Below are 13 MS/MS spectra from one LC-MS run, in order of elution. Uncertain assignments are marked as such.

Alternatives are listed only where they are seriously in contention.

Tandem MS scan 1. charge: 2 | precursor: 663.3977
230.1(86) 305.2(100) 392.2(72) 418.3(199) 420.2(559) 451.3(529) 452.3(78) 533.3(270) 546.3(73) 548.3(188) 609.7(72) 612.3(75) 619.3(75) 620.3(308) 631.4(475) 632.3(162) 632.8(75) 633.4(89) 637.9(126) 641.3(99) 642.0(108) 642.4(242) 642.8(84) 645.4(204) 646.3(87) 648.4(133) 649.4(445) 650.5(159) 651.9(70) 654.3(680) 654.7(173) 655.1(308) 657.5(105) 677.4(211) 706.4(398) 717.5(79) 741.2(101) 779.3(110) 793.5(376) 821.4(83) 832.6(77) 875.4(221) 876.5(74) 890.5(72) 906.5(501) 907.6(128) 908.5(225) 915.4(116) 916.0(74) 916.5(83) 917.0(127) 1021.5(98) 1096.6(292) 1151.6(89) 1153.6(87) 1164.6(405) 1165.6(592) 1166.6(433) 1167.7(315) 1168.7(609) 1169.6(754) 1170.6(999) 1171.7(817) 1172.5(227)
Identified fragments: 451.3 -> y1 +K[TMTpro]; 649.4 -> y3 +PT; 706.4 -> y4 +G; 793.5 -> y5 +S; 906.5 -> y6 +L; 420.2 -> b1 +[TMTpro]-D; 533.3 -> b2 +L; 620.3 -> b3 +S; 677.4 -> b4 +G; 875.4 -> b6 +PT; 631.4 -> y3-H2O; 392.2 -> a1; 654.3 -> p-H2O 2+; 452.3 -> y1 isotope; 650.5 -> y3 isotope; 876.5 -> b6 isotope; 907.6 -> y6 isotope
Matches:
- [TMTpro]-DLSGPTK[TMTpro] [likely, 75%]
- [TMTpro]-DSLGPTK[TMTpro] [long shot, 20%]
The fragments do not clearly separate these candidates.
Neutral mass: 1324.781 Da

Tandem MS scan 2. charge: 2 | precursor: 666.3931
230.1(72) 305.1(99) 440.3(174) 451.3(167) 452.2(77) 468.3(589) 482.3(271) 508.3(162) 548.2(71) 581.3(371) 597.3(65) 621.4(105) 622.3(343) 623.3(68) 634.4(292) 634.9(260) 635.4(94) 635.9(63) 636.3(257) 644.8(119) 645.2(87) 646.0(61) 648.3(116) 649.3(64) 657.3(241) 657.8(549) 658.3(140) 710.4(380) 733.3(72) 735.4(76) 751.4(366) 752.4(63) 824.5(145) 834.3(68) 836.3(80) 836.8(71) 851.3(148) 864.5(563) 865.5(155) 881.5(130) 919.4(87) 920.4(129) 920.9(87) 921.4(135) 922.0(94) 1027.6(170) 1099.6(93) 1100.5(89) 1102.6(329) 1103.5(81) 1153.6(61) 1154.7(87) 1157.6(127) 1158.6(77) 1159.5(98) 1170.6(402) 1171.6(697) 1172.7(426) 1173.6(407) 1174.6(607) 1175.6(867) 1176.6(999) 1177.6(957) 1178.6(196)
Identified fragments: nothing assigned
Matches: no confident match
Neutral mass: 1330.772 Da

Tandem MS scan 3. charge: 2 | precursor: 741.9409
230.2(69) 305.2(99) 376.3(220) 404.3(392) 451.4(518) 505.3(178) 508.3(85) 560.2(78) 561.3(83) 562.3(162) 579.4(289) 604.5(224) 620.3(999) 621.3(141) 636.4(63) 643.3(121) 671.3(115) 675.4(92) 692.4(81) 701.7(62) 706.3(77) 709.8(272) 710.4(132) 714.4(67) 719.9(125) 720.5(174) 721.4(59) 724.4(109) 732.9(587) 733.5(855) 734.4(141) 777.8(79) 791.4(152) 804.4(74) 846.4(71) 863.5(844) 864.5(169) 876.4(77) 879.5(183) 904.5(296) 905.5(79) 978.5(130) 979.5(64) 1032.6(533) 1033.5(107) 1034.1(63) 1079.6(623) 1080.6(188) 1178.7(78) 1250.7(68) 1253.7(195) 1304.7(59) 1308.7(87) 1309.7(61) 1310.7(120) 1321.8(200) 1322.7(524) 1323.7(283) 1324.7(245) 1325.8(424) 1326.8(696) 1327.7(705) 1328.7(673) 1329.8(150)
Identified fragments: 451.4 -> y1 +K[TMTpro]; 579.4 -> y2 +Q; 692.4 -> y3 +L; 863.5 -> y5 +NG; 978.5 -> y6 +D; 1079.6 -> y7 +T; 404.3 -> b1 +[TMTpro]-V; 505.3 -> b2 +T; 620.3 -> b3 +D; 791.4 -> b5 +NG; 904.5 -> b6 +L; 1032.6 -> b7 +Q; 561.3 -> y2-H2O; 562.3 -> y2-NH3; 675.4 -> y3-NH3; 846.4 -> y5-NH3; 376.3 -> a1; 706.3 -> a4; 876.4 -> a6; 732.9 -> p-H2O 2+; 621.3 -> b3 isotope; 864.5 -> y5 isotope; 905.5 -> b6 isotope; 979.5 -> y6 isotope; 1033.5 -> b7 isotope; 1080.6 -> y7 isotope
Matches:
- [TMTpro]-VTDNGLQK[TMTpro] [near certain, 99%]
PTMs: a TMTpro tag on the N-terminus and a TMTpro tag on K8 | Backbone bonds with an ion: 6 of 7 | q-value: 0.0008 | From protein: Hexokinase-2 (HK2, P52789) | Position in protein: 97-104 | Protein's organism: Homo sapiens | Neutral mass: 1481.867 Da

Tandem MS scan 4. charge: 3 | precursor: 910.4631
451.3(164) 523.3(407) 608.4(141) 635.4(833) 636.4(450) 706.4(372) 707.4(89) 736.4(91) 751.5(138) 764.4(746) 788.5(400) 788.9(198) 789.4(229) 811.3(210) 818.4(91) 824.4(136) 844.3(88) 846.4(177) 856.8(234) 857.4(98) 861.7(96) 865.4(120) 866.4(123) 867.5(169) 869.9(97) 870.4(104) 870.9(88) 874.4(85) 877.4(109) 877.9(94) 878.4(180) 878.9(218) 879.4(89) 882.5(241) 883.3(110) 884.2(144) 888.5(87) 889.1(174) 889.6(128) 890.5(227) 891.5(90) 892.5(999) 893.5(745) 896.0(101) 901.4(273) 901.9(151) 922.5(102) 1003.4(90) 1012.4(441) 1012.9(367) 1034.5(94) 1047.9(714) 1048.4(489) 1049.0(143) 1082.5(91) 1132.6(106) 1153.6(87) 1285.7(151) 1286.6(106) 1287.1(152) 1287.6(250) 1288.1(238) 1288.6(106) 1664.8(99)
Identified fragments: 451.3 -> y1 +K[TMTpro]; 635.4 -> y3 +PS; 706.4 -> y4 +A; 922.5 -> y6 +SE; 1082.5 -> y7 +C[Carbamidomethyl]; 1153.6 -> y8 +A; 788.9 -> b13 2+; 824.4 -> b14 2+ +A; 1012.4 -> b17 2+ +C[Carbamidomethyl]SE; 1047.9 -> b18 2+ +A; 818.4 -> y5-NH3; 1003.4 -> b17-H2O 2+; 636.4 -> y3 isotope; 707.4 -> y4 isotope
Matches:
- [TMTpro]-AGVRPSSSGSAWEAC[Carbamidomethyl]SEAPSK[TMTpro] [very likely, 90%]
PTMs: a TMTpro tag on the N-terminus, carbamidomethylation on C15 and a TMTpro tag on K21 | Backbone bonds with an ion: 6 of 20 | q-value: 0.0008 | From protein: General transcription factor 3C polypeptide 1 (GTF3C1, Q12789) | Position in protein: 839-859 | Protein's organism: Homo sapiens | Neutral mass: 2728.367 Da

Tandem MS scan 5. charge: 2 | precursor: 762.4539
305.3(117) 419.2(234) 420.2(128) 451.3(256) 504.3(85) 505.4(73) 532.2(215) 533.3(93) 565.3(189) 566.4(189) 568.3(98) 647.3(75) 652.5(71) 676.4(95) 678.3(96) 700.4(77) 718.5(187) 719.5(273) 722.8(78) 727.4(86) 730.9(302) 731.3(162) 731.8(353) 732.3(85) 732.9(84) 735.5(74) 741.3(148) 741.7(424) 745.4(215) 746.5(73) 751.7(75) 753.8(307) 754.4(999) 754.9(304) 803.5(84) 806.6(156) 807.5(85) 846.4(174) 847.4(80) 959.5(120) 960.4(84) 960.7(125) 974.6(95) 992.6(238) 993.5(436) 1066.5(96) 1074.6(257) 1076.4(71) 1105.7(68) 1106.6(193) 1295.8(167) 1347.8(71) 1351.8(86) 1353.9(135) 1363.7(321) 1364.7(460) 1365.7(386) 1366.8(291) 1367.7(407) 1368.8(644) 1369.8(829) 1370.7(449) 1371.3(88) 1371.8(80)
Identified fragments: 451.3 -> y1 +K[TMTpro]; 565.3 -> y2 +N; 678.3 -> y3 +L; 806.6 -> y4 +Q; 992.6 -> y6 +GE; 1105.7 -> y7 +I; 419.2 -> b1 +[TMTpro]-N; 532.2 -> b2 +I; 718.5 -> b4 +GE; 846.4 -> b5 +Q; 959.5 -> b6 +L; 700.4 -> b4-H2O; 504.3 -> a2; 753.8 -> p-H2O 2+; 754.4 -> p-NH3 2+; 533.3 -> b2 isotope; 807.5 -> y4 isotope; 847.4 -> b5 isotope; 960.4 -> b6 isotope
Matches:
- [TMTpro]-NIGEQLNK[TMTpro] [very likely, 90%]
PTMs: a TMTpro tag on the N-terminus and a TMTpro tag on K8 | Backbone bonds with an ion: 6 of 7 | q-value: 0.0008 | From protein: TRAF family member-associated NF-kappa-B activator (TANK, Q92844) | Position in protein: 4-11 | Protein's organism: Homo sapiens | Neutral mass: 1522.893 Da

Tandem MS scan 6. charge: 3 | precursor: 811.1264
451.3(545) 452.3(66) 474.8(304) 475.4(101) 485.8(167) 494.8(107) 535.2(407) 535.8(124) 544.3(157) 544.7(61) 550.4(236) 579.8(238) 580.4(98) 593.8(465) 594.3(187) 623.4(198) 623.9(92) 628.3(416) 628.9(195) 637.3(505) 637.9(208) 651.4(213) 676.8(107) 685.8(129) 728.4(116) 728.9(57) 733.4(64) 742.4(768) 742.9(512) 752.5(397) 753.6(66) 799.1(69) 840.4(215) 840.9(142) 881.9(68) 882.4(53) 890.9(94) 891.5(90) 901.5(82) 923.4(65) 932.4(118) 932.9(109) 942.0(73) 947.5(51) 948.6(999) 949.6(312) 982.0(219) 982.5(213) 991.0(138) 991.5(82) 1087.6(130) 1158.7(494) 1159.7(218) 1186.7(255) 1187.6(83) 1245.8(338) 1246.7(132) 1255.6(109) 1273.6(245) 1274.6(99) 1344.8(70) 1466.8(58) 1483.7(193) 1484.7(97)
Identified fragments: 451.3 -> y1 +K[TMTpro]; 550.4 -> y2 +V; 651.4 -> y3 +T; 752.5 -> y4 +T; 948.6 -> y6 +PV; 474.8 -> y6 2+; 1158.7 -> y8 +PL; 579.8 -> y8 2+; 1245.8 -> y9 +S; 623.4 -> y9 2+; 1344.8 -> y10 +V; 901.5 -> b6; 494.8 -> b7 2+ +S; 1087.6 -> b8 +V; 544.3 -> b8 2+; 1186.7 -> b9 +V; 593.8 -> b9 2+; 1273.6 -> b10 +S; 637.3 -> b10 2+; 685.8 -> b11 2+ +P; 1483.7 -> b12 +L; 742.4 -> b12 2+; 840.4 -> b14 2+ +PV; 890.9 -> b15 2+ +T; 991.0 -> b17 2+ +TV; 1255.6 -> b10-H2O; 628.3 -> b10-H2O 2+; 676.8 -> b11-H2O 2+; 733.4 -> b12-H2O 2+; 881.9 -> b15-H2O 2+; 452.3 -> y1 isotope; 753.6 -> y4 isotope; 949.6 -> y6 isotope; 1159.7 -> y8 isotope; 1187.6 -> b9 isotope; 1246.7 -> y9 isotope; 1274.6 -> b10 isotope; 1484.7 -> b12 isotope
Matches:
- [TMTpro]-EHASGDSVVSPLPVTTVK[TMTpro] [near certain, 99%]
PTMs: a TMTpro tag on the N-terminus and a TMTpro tag on K18 | Backbone bonds with an ion: 11 of 17 | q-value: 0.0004 | From protein: Inositol 1,4,5-triphosphate receptor associated 2 (IRAG2, Q12912) | Position in protein: 176-193 | Protein's organism: Homo sapiens | Neutral mass: 2430.357 Da

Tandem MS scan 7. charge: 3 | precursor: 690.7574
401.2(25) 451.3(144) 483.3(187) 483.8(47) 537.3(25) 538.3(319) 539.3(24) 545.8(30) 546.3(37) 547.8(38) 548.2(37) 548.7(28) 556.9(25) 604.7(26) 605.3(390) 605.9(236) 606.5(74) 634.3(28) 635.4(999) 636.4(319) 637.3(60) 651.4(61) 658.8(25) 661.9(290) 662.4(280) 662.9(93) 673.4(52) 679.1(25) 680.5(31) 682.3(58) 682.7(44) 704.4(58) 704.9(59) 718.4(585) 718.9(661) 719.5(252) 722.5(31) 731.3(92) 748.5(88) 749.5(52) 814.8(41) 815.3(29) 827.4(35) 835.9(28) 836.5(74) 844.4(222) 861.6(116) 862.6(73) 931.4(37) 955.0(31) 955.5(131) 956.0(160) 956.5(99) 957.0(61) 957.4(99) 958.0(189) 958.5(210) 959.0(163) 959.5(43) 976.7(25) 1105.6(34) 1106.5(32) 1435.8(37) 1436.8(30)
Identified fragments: 451.3 -> y1 +K[TMTpro]; 538.3 -> y2 +S; 635.4 -> y3 +P; 748.5 -> y4 +L; 861.6 -> y5 +L; 976.7 -> y6 +D; 1105.6 -> y7 +E; 483.3 -> b3 2+ +[TMTpro]-LK[TMTpro]D; 605.3 -> b5 2+ +ED; 661.9 -> b6 2+ +L; 1435.8 -> b7 +L; 718.9 -> b7 2+; 539.3 -> y2 isotope; 636.4 -> y3 isotope; 749.5 -> y4 isotope; 862.6 -> y5 isotope; 1436.8 -> b7 isotope
Matches:
- [TMTpro]-LK[TMTpro]DEDLLPSK[TMTpro] [near certain, 99%]
PTMs: a TMTpro tag on the N-terminus, a TMTpro tag on K2 and a TMTpro tag on K10 | Backbone bonds with an ion: 7 of 9 | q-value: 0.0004 | From protein: Leucine carboxyl methyltransferase 1 (LCMT1, Q9UIC8) | Position in protein: 108-117 | Protein's organism: Homo sapiens | Neutral mass: 2069.250 Da

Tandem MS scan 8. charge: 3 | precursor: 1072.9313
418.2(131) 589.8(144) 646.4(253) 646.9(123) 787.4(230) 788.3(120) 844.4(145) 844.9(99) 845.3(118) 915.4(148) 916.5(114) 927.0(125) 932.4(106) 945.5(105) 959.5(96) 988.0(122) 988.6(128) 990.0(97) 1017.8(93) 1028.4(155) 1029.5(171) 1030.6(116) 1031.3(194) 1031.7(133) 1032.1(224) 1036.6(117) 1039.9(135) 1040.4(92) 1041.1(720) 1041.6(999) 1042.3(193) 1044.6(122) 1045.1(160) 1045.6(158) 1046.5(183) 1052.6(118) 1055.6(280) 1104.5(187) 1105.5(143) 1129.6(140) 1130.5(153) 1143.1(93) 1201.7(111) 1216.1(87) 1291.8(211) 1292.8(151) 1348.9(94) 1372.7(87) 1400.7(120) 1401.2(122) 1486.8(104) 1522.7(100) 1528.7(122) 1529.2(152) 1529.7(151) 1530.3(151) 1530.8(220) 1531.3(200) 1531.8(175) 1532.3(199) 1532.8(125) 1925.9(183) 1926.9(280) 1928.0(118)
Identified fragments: 787.4 -> y7; 915.4 -> y8 +Q; 1028.4 -> y9 +L; 1129.6 -> y10 +T; 1925.9 -> y17; 1400.7 -> y23 2+; 418.2 -> b1 +[TMTpro]-I; 589.8 -> b6 2+; 1291.8 -> b7 +I; 646.4 -> b7 2+; 988.6 -> b13 2+; 1044.6 -> b14 2+ +I; 1216.1 -> b17 2+ +TLQ; 1486.8 -> b22 2+; 788.3 -> y7 isotope; 1292.8 -> b7 isotope
Matches:
- [TMTpro]-IAAGEK[TMTpro]IPLSQEEITLQGHAFEAR [very likely, 90%]
PTMs: a TMTpro tag on the N-terminus and a TMTpro tag on K6 | Backbone bonds with an ion: 9 of 23 | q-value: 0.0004 | From protein: Methylcrotonoyl-CoA carboxylase subunit alpha, mitochondrial (MCCC1, Q96RQ3) | Position in protein: 362-385 | Protein's organism: Homo sapiens | Neutral mass: 3215.772 Da

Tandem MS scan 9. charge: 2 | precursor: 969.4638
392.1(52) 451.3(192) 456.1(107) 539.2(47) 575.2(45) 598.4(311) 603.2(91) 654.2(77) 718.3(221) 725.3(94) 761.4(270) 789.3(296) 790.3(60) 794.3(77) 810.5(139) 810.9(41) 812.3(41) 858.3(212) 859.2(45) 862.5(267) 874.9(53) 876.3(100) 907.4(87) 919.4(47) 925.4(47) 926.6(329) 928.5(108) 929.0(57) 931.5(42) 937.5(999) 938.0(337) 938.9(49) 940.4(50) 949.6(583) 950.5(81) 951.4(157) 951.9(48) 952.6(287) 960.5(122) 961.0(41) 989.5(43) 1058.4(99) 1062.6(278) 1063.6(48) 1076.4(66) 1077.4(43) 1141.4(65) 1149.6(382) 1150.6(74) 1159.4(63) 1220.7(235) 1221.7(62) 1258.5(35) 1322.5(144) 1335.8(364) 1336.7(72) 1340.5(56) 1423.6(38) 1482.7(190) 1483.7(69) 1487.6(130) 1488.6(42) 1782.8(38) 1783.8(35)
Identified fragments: 451.3 -> y1 +K[TMTpro]; 598.4 -> y2 +F; 761.4 -> y3 +Y; 862.5 -> y4 +T; 949.6 -> y5 +S; 1062.6 -> y6 +L; 1149.6 -> y7 +S; 1220.7 -> y8 +A; 1335.8 -> y9 +D; 1482.7 -> y10 +F; 810.5 -> y11 2+ +H; 874.9 -> y12 2+ +E; 456.1 -> b3 +[Acetyl]-M[Oxidation]EH; 603.2 -> b4 +F; 718.3 -> b5 +D; 789.3 -> b6 +A; 876.3 -> b7 +S; 989.5 -> b8 +L; 1076.4 -> b9 +S; 1340.5 -> b11 +TY; 1487.6 -> b12 +F; 931.5 -> y5-H2O; 858.3 -> b7-H2O; 1058.4 -> b9-H2O; 1159.4 -> b10-H2O; 1322.5 -> b11-H2O; 575.2 -> a4; 960.5 -> p-H2O 2+; 790.3 -> b6 isotope; 859.2 -> b7-H2O isotope; 950.5 -> y5 isotope; 1063.6 -> y6 isotope; 1077.4 -> b9 isotope; 1150.6 -> y7 isotope; 1221.7 -> y8 isotope; 1336.7 -> y9 isotope; 1483.7 -> y10 isotope; 1488.6 -> b12 isotope
Matches:
- [Acetyl]-M[Oxidation]EHFDASLSTYFK[TMTpro] [near certain, 99%]
PTMs: acetylation on the N-terminus, oxidation on M1 and a TMTpro tag on K13 | Backbone bonds with an ion: 12 of 12 | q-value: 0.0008 | From protein: Very long chain fatty acid elongase 5 (ELOVL5, Q9NYP7) | Position in protein: 1-13 | Protein's organism: Homo sapiens | Neutral mass: 1936.913 Da

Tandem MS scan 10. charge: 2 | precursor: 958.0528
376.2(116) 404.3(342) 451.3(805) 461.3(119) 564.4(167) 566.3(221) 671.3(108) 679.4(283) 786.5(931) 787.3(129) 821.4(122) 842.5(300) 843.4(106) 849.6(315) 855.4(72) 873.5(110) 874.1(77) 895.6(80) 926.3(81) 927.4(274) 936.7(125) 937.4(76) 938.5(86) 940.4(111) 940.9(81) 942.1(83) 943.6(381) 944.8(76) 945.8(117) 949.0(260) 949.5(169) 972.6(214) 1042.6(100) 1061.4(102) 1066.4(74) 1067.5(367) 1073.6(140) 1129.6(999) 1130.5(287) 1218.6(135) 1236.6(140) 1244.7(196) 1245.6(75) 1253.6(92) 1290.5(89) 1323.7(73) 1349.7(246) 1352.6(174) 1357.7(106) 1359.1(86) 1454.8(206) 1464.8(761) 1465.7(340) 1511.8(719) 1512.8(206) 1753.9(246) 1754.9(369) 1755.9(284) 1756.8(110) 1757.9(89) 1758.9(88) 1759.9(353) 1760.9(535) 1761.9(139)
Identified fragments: 451.3 -> y1 +K[TMTpro]; 566.3 -> y2 +D; 679.4 -> y3 +L; 842.5 -> y4 +Y; 943.6 -> y5 +T; 1042.6 -> y6 +V; 1129.6 -> y7 +S; 1244.7 -> y8 +D; 1357.7 -> y9 +L; 1454.8 -> y10 +P; 1511.8 -> y11 +G; 404.3 -> b1 +[TMTpro]-V; 461.3 -> b2 +G; 786.5 -> b5 +PLD; 873.5 -> b6 +S; 972.6 -> b7 +V; 1073.6 -> b8 +T; 1236.6 -> b9 +Y; 1349.7 -> b10 +L; 1464.8 -> b11 +D; 855.4 -> b6-H2O; 1218.6 -> b9-H2O; 376.2 -> a1; 949.0 -> p-H2O 2+; 787.3 -> b5 isotope; 843.4 -> y4 isotope; 944.8 -> y5 isotope; 1130.5 -> y7 isotope; 1245.6 -> y8 isotope; 1465.7 -> b11 isotope; 1512.8 -> y11 isotope
Matches:
- [TMTpro]-VGPLDSVTYLDK[TMTpro] [near certain, 99%]
PTMs: a TMTpro tag on the N-terminus and a TMTpro tag on K12 | Backbone bonds with an ion: 11 of 11 | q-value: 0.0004 | From protein: Nesprin-2 (SYNE2, Q8WXH0) | Position in protein: 2548-2559 | Protein's organism: Homo sapiens | Neutral mass: 1914.091 Da

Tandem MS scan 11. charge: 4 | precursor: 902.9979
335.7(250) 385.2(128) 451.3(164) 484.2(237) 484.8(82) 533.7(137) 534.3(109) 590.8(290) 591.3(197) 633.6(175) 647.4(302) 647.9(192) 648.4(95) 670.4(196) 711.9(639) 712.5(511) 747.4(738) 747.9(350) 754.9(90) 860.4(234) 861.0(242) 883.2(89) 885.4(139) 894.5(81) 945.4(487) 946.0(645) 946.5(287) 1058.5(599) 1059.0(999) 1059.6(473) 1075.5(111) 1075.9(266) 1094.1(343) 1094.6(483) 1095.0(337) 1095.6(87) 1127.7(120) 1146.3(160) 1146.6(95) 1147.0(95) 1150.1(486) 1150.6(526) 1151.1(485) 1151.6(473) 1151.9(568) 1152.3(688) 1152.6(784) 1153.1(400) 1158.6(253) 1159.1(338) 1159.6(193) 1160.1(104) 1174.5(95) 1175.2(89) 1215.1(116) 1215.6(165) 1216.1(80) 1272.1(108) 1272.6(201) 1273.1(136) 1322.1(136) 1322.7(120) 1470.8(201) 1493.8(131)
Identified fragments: 385.2 -> y3 +PLR; 670.4 -> y5 +RE; 335.7 -> y5 2+; 946.0 -> y16 2+; 1059.0 -> y18 2+ +PE; 1094.6 -> y19 2+ +A; 1159.1 -> y20 2+ +E; 1215.6 -> y21 2+ +L; 1272.6 -> y22 2+ +N; 1322.1 -> y23 2+ +V; 533.7 -> b4 2+; 590.8 -> b5 2+ +N; 647.4 -> b6 2+ +L; 711.9 -> b7 2+ +E; 1493.8 -> b8 +A; 747.4 -> b8 2+; 1470.8 -> b21 2+; 1075.9 -> b23 3+ +RE
Matches:
- [TMTpro]-K[TMTpro]TEVNLEAPEPGVEVIFYLSDREPLR [very likely, 90%]
PTMs: a TMTpro tag on the N-terminus and a TMTpro tag on K1 | Backbone bonds with an ion: 9 of 25 | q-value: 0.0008 | From protein: Tyrosine-protein kinase JAK1 (JAK1, P23458) | Position in protein: 24-49 | Protein's organism: Homo sapiens | Neutral mass: 3607.962 Da

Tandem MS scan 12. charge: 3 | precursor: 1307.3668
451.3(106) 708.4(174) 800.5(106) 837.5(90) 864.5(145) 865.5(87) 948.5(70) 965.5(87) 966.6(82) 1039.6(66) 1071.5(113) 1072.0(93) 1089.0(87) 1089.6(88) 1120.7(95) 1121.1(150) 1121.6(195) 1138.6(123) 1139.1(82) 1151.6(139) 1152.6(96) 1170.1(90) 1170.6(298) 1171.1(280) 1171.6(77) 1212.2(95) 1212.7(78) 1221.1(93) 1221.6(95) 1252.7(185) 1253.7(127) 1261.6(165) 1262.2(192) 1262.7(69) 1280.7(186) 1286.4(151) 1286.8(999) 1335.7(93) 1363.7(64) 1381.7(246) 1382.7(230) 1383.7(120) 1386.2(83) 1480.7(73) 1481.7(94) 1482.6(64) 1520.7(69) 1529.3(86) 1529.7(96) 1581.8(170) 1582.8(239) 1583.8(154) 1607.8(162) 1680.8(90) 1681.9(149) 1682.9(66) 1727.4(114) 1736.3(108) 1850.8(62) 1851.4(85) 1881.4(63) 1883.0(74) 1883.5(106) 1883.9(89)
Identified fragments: 451.3 -> y1 +K[TMTpro]; 708.4 -> y4 +GSL; 837.5 -> y5 +E; 965.5 -> y6 +Q; 1151.6 -> y7 +W; 1252.7 -> y8 +T; 1381.7 -> y9 +E; 1480.7 -> y10 +V; 1581.8 -> y11 +T; 1680.8 -> y12 +V; 1529.3 -> y21 2+; 864.5 -> b5; 1883.0 -> b11; 1071.5 -> b13 2+ +EE; 1121.1 -> b14 2+ +V; 1170.6 -> b15 2+ +V; 1221.1 -> b16 2+ +T; 948.5 -> y6-NH3; 865.5 -> b5 isotope; 1152.6 -> y7 isotope; 1253.7 -> y8 isotope; 1382.7 -> y9 isotope
Matches:
- [TMTpro]-M[Oxidation]LLADQGQSWK[TMTpro]EEVVTVETWQEGSLK[TMTpro] [near certain, 99%]
PTMs: a TMTpro tag on the N-terminus, oxidation on M1, a TMTpro tag on K11 and a TMTpro tag on K26 | Backbone bonds with an ion: 13 of 25 | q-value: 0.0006 | From protein: Glutathione S-transferase P (GSTP1, P09211) | Position in protein: 20-45 | Protein's organism: Homo sapiens | Neutral mass: 3919.079 Da

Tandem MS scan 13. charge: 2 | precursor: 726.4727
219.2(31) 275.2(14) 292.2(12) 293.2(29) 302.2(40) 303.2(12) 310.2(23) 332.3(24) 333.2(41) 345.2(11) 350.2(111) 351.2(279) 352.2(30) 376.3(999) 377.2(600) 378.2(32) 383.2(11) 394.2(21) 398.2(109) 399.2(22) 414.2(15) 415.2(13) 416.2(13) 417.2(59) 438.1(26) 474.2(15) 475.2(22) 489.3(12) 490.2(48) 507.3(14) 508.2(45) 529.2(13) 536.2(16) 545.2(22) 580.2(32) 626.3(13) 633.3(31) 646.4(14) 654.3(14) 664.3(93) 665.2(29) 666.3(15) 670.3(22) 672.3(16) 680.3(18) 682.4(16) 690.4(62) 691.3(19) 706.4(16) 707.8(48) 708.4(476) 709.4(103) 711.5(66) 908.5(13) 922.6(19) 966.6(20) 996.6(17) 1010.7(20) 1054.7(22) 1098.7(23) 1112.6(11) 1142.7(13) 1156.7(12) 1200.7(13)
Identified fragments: nothing assigned
Matches: no reliable match
Neutral mass: 1450.931 Da

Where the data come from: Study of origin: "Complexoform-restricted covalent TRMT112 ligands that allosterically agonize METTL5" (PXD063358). The sample was prepared from Homo sapiens. Chemical proteomic (activity-based protein profiling) study of bicyclopyrrolidine acrylamide stereoprobes to find proteins they engage stereoselectively in human cancer cells, leading to a TRMT112 ligand that acts only in the METTL5 complex. These runs are fractions of one TMT multiplex from protein-directed ABPP in Ramos cells pretreated with non-alkyne competitors or DMSO and then with stereomatched alkyne probes. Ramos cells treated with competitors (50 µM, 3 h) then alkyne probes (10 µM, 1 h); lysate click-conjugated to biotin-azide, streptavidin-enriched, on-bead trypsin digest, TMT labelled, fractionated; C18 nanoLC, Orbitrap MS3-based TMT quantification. The sample: strain: Ramos; material: cells; extract: streptavidin enrichment of probe-labelled proteins (protein-directed ABPP); method: TMT multiplex, MS3, Orbitrap; multiplexed conditions: DMSO or competitors FWG-1A, FWG-1B, FWG-2A, FWG-2B (50 µM, 3 h) followed by alkyne probes FWG-3A, FWG-3B, FWG-4A, FWG-4B (10 µM, 1 h); fraction: 07. The peptides result from digestion with trypsin. Frag. method: CID. MS2 resolution: low (0.5 m/z tolerance).